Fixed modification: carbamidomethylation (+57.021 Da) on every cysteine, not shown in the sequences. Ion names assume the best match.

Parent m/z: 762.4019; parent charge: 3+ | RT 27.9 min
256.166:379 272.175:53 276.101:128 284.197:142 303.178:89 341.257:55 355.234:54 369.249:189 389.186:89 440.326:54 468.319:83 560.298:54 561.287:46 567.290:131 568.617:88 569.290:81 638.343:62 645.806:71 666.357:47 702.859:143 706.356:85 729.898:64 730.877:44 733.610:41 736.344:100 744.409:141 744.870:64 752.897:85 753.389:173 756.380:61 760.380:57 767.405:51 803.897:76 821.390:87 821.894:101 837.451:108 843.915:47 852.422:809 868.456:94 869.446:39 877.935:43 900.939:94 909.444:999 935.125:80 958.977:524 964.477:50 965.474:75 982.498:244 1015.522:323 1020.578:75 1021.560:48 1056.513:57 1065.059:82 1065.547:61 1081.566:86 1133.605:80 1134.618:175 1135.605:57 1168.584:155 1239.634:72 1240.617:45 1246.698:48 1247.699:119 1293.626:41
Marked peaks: y2 +QR = 303.18 | y10++ = 638.34 | y12++ +DE = 760.38 | y13++ +S = 803.90 | y14++ +P = 852.42 | y15++ +N = 909.44 | y16++ +V = 958.98 | y17++ +L = 1015.52 | y18++ +V = 1065.06 | b3 +GVV = 256.17 | b4 +L = 369.25 | b5 +V = 468.32 | y14-NH3++ = 843.92 | y15-NH3++ = 900.94 | a4 = 341.26 | a5 = 440.33
Assignment: GVVLVNPSDEQLAVFREEQR
Est. probability: 0.99
Modifications: none
Molecular formula: C99H161N29O33
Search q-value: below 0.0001
Source protein: Phosphoenolpyruvate-protein phosphotransferase (ptsI, Q1CY71)
Taxon: Myxococcus xanthus
Neutral mass: 2284.184 Da
Stretches of unproven order: G1-V2, D9-E10, Q11-E18, Q19-R20
Probable co-eluting peptide: LGLASVNTTVGSFTR [z=2] - b3 = 284.20 | b4 = 355.23 | y5 = 567.29 | y6 = 666.36 | y7 = 767.41 | y8 = 868.46 | y9 = 982.50 | y10 = 1081.57 | y12 = 1239.63

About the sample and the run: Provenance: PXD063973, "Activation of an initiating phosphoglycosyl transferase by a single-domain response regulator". Taxonomy: Myxococcus xanthus DK 1622. Digest: trypsin. Fragmentation was carried out by HCD, with Orbitrap Exploris 480 as the instrument.